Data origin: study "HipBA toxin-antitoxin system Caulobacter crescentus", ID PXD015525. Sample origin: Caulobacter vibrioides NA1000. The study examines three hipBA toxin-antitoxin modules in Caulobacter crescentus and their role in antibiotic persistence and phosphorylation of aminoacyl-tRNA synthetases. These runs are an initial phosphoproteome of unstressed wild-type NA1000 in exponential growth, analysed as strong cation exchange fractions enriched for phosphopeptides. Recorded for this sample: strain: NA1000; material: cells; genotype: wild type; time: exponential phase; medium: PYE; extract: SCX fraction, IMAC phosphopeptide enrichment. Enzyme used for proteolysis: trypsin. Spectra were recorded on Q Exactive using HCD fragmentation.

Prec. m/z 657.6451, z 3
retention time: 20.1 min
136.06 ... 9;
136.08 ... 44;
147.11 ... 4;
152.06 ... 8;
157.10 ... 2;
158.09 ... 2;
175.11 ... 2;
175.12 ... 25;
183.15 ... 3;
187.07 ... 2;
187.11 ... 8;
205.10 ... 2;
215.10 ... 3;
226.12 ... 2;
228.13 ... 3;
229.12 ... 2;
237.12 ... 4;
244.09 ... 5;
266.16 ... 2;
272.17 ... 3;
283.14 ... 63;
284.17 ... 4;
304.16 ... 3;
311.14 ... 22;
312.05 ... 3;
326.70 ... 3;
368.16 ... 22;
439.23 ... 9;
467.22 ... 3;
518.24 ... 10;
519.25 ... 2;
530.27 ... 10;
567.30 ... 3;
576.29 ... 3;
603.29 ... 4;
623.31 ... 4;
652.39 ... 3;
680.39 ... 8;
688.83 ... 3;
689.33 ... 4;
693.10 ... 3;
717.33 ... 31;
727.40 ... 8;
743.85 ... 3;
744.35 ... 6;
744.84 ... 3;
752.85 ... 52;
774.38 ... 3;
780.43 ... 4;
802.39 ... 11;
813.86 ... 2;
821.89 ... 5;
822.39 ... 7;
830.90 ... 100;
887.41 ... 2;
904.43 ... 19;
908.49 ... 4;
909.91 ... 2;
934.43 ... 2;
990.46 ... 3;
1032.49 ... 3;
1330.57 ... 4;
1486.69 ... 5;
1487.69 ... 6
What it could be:
  YFGVAGMADREAGKPMDR (99%)
PTMs: none | Theoretical neutral mass: 1969.9139 Da | Error: -0.2 ppm | Intensity explained: 78% | Observed mass: 1969.913 Da | Order not fixed by the main ion series: A8-D9, R10-K14, P15-D17
Interpreted peaks: y1 175.12, y4 518.24, y9++ 530.27, y11++ 623.31, y12++ 688.83, y13++ 717.33, y14++ 752.85, y15++ 802.39, y16++ 830.90, y17++ 904.43, y17+++ 603.29, b2 311.14, b3 368.16, b4 467.22, y1-NH3 158.09, y14-H2O 1486.69, y14-H2O++ 743.85, y16-H2O++ 821.89, y16-NH3++ 822.39, a2 283.14, a4 439.23, internal GV 157.10, internal AD 187.07, internal FG 205.10, internal GVA 228.13, internal FGV 304.16, immonium Y 136.08, y12++ isotope 689.33, y14-H2O isotope 1487.69